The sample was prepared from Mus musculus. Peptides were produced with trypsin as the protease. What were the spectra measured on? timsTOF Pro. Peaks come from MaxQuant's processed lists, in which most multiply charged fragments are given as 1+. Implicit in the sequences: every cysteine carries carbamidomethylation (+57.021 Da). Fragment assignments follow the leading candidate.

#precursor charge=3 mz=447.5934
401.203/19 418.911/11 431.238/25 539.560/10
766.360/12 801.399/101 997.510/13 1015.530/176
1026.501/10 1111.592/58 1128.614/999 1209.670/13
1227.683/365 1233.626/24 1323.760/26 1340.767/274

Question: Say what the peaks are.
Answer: y(3) (431.238); y(6) (801.399); y(6) 2+ (401.203); y(7) (1015.530); y(8) (1128.614); y(9) (1227.683); y(8)-NH3 (1111.592); precursor (1340.767)

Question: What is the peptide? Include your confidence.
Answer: LVIK(+86.04)NQQFHK
Conf.: 90%

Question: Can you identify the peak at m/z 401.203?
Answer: The annotation at m/z 401.203 is y(6) 2+, which stands for the last 6 residues (NQQFHK), charge 2+.

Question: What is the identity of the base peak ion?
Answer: Ion: y(8). m/z: 1128.614. Corresponds to the last 8 residues (IKNQQFHK), charge 1+.